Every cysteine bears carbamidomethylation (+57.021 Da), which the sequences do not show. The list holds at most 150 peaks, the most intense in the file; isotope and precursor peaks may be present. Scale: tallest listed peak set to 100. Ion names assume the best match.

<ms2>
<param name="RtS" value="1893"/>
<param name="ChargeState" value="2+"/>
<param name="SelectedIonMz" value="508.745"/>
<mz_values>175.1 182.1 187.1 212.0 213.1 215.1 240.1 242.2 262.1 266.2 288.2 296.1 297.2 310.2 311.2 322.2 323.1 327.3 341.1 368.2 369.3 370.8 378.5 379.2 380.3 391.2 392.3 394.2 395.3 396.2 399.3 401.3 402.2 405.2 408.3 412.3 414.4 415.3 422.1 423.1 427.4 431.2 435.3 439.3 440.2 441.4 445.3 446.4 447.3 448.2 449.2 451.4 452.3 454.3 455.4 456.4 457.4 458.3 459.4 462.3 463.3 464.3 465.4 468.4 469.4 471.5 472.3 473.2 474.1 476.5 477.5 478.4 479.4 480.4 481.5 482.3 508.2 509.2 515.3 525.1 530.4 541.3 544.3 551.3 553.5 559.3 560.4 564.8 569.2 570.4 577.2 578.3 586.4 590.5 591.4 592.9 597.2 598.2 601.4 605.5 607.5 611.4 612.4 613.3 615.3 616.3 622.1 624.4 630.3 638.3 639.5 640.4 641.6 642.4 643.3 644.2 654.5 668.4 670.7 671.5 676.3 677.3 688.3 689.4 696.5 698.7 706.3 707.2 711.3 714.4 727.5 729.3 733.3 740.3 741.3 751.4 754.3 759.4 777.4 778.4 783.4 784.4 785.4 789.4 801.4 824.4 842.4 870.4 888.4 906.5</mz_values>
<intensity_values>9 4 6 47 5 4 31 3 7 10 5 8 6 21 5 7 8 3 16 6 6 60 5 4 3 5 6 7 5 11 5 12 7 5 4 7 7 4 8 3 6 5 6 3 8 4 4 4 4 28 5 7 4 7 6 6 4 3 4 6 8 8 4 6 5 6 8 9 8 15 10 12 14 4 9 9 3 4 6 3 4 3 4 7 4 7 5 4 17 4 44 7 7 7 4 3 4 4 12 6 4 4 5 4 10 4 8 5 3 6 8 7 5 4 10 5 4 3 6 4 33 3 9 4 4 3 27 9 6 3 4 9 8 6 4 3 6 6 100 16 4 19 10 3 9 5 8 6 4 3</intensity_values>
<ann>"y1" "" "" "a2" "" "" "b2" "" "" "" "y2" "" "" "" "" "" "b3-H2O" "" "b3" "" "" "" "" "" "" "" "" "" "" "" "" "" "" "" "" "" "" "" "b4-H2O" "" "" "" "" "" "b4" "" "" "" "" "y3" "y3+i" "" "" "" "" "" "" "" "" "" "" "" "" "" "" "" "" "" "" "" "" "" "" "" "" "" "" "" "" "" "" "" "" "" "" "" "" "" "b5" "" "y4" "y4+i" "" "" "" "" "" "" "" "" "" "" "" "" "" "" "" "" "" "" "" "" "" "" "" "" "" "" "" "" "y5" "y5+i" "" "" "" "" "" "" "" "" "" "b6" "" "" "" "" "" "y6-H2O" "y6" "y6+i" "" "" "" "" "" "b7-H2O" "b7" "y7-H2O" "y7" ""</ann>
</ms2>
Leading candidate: QE[Dehydrated]TVECLR (80%) / QET[Dehydrated]VECLR (5%)
Too few site-determining ions to place the modification firmly.

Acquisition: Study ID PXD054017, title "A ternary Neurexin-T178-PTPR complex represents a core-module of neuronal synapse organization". Organisms in this study: Mus musculus and Rattus norvegicus. The sample: material: brain membrane fraction; treatment: affinity purification with anti-TAFA1; method: Orbitrap Elite, CID top10. Cleaved with trypsin. How were the ions fragmented? By CID. Fragments were measured at unit resolution, so match them within 0.5 m/z.